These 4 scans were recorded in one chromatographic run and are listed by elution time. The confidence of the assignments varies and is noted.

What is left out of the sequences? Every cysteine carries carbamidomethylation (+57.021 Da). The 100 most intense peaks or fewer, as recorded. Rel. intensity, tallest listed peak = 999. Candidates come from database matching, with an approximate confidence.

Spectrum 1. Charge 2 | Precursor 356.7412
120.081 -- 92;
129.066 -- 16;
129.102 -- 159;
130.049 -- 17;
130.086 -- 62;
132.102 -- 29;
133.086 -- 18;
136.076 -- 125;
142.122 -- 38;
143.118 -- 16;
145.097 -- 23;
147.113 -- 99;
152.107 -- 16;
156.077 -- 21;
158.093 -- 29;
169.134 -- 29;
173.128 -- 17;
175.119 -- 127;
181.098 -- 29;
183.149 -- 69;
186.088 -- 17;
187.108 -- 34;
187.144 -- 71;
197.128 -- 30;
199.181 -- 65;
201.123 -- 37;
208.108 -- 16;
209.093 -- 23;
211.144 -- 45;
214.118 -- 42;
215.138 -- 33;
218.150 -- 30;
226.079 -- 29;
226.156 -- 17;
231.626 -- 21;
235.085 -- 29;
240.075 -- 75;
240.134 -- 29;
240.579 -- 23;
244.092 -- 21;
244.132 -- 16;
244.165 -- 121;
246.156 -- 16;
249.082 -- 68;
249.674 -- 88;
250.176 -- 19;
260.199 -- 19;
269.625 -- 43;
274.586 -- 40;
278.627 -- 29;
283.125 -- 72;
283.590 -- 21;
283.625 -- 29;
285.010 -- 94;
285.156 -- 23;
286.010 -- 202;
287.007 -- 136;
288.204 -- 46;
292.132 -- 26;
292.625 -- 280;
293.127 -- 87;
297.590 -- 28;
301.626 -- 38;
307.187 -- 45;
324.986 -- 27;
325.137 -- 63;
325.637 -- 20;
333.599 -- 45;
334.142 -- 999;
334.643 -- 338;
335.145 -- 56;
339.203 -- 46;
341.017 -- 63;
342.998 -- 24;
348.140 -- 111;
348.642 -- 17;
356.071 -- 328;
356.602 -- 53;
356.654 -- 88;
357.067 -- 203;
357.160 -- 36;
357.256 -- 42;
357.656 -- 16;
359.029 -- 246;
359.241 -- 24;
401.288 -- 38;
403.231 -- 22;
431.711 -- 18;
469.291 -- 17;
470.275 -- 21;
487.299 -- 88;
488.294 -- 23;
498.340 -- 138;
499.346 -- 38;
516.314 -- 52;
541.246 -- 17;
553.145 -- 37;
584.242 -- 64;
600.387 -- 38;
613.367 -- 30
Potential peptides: unassigned

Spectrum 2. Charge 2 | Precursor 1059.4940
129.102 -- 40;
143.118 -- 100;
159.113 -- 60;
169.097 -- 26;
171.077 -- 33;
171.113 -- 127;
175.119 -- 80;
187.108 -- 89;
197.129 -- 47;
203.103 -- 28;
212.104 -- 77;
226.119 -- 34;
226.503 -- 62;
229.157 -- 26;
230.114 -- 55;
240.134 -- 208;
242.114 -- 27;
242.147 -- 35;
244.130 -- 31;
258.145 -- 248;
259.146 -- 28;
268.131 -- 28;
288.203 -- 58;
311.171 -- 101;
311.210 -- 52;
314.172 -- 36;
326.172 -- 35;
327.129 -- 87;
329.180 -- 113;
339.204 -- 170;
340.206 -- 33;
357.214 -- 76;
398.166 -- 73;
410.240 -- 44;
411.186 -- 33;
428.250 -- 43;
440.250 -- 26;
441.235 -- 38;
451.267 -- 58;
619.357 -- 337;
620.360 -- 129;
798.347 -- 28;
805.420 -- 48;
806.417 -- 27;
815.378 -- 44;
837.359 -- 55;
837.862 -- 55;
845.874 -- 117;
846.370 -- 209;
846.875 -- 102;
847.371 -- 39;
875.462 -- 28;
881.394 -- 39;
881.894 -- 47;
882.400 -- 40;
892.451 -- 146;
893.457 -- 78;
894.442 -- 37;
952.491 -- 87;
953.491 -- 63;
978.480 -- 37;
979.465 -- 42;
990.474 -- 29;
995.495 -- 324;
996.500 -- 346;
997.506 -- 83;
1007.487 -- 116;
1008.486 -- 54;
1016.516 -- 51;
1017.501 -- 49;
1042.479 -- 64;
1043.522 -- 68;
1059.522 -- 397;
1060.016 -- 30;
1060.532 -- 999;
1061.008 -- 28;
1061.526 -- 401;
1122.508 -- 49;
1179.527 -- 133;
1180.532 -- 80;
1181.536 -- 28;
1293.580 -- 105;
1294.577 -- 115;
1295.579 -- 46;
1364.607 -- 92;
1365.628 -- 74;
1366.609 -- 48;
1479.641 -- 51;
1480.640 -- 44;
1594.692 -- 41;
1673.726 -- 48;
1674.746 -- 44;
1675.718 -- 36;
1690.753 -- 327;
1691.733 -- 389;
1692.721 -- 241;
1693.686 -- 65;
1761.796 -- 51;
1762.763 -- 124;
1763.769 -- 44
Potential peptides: {"AASVAPNDANGEESGEPAYLR": 0.90}
Chemical formula: C88H136N26O35
Calculated monoisotopic mass: 2116.9661 Da
Matched intensity: 13%
Explained peaks: y1 at 175.119, y2 at 288.203, y3 at 451.267, y5 at 619.357, y7 at 805.420, y8 at 892.451, b3 at 230.114, b4 at 329.180, b3-H2O at 212.104, b4-H2O at 311.171, y5 iso1 at 620.360, y7 iso1 at 806.417, y8 iso1 at 893.457

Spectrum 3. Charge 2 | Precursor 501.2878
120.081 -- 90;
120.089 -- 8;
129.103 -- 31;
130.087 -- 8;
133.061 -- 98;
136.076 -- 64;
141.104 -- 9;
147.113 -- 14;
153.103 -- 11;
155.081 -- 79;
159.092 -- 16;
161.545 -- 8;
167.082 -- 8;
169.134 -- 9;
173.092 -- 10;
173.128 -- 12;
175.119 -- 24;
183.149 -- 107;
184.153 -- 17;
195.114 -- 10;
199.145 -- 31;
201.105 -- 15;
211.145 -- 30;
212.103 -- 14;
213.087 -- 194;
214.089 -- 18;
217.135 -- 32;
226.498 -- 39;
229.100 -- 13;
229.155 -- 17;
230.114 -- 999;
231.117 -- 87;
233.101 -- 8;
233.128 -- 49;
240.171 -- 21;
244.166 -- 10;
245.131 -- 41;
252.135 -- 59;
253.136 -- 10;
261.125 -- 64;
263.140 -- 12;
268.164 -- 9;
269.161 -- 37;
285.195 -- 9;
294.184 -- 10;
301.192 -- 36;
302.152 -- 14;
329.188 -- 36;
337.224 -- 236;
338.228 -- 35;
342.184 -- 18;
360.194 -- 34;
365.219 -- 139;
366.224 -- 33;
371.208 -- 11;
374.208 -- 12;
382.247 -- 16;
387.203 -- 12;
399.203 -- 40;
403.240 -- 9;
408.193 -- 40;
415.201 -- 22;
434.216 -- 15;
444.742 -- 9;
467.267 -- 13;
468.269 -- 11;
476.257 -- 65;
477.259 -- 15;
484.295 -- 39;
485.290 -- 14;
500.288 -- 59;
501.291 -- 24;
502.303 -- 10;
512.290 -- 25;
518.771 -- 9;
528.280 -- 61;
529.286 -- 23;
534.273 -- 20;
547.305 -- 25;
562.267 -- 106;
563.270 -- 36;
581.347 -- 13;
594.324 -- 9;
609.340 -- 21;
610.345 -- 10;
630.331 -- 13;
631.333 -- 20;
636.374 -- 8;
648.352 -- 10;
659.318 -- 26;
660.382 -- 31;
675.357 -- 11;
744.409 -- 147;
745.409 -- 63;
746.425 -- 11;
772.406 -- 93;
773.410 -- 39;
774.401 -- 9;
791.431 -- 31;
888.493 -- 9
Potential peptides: {"LPMLIGMAR": 0.60}
Explained peaks: y1 at 175.119, y4 at 434.216, y5 at 547.305, y6 at 660.382, y7 at 791.431, y8 at 888.493, y8++ at 444.742, b2 at 211.145, b3 at 342.184, y7-NH3 at 774.401, a2 at 183.149, a2 iso1 at 184.153

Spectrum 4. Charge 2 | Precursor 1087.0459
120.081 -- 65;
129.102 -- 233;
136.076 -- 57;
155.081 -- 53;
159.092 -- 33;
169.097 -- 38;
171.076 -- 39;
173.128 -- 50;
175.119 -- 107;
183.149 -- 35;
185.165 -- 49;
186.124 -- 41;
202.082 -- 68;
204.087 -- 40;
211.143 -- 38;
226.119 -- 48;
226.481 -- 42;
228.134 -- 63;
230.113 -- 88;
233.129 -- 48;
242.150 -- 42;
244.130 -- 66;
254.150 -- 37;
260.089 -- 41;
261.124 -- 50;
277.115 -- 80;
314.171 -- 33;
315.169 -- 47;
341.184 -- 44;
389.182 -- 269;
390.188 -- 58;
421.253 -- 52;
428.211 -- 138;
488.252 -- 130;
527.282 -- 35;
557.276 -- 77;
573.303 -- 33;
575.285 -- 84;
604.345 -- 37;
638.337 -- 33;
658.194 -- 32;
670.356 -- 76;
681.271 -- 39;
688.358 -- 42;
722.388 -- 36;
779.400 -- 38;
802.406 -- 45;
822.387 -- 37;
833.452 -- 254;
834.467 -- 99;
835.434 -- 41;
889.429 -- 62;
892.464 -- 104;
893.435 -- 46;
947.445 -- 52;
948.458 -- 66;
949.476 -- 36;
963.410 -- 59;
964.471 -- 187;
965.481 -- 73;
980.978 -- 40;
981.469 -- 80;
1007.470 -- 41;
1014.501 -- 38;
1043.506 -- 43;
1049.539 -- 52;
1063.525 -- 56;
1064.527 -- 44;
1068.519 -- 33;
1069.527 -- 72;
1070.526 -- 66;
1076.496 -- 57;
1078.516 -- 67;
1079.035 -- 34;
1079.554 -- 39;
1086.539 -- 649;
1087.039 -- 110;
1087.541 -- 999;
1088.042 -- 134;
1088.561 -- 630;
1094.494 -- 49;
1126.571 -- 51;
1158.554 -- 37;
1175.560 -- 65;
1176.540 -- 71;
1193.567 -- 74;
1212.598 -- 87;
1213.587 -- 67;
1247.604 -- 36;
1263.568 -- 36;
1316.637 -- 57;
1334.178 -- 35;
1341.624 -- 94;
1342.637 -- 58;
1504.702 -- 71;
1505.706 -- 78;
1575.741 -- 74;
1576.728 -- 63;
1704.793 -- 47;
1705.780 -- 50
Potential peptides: {"VIKQEAYEYTDPVTDFVR": 0.99}
Chemical formula: C99H149N23O32
Calculated monoisotopic mass: 2172.0739 Da
Matched intensity: 15%
Explained peaks: y1 at 175.119, y3 at 421.253, y7 at 833.452, y9 at 1049.539, y10 at 1212.598, y11 at 1341.624, y12 at 1504.702, y13 at 1575.741, y14 at 1704.793, y16++ at 980.978, a2 at 185.165, p-NH3++ at 1078.516, immonium F at 120.081, immonium Y at 136.076, y11 iso1 at 1342.637, y12 iso1 at 1505.706

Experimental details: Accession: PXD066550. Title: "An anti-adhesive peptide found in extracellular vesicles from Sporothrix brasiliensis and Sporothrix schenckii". Sampled organism(s): Sporothrix sp. Digested with trypsin. MS instrument: Orbitrap Exploris 480 | fragmentation: HCD.